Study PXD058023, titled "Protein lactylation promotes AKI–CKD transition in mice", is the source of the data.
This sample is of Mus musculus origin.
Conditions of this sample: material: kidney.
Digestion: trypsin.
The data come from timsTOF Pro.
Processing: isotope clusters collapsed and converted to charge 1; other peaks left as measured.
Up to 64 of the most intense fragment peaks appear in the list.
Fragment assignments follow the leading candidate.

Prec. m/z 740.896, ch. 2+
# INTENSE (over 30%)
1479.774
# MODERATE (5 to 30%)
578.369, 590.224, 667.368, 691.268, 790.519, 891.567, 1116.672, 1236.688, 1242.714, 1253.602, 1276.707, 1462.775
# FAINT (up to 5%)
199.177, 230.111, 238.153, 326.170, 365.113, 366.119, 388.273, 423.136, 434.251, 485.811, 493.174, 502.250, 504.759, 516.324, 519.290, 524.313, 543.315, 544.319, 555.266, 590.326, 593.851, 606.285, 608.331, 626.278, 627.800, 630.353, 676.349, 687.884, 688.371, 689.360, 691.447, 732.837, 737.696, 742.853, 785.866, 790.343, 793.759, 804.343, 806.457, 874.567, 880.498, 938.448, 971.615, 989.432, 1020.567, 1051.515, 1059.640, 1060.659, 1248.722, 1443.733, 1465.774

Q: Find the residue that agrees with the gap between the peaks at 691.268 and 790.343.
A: gap=99.075; residue=valine (V); residue mass=99.068

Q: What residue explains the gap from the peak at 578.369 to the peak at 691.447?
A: A residue mass of 113.084, that of leucine or isoleucine (L/I), matches the observed gap of 113.078.

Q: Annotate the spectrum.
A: 365.113: y3, 485.811: b8-18^2, 493.174: y5, 578.369: b4, 590.224: y6, 630.353: b11-17^2, 667.368: b12^2, 691.268: y7, 691.447: b5, 790.343: y8, 790.519: b6, 891.567: b7, 1059.640: b9, 1116.672: b10, 1248.722: a11, 1276.707: b11

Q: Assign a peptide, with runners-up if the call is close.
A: LK(hib)HLIVTPAGC(cam)GE [probable, 90%]

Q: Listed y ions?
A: y3, y5, y6, y7 and y8.

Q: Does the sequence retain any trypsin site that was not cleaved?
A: No missed sites.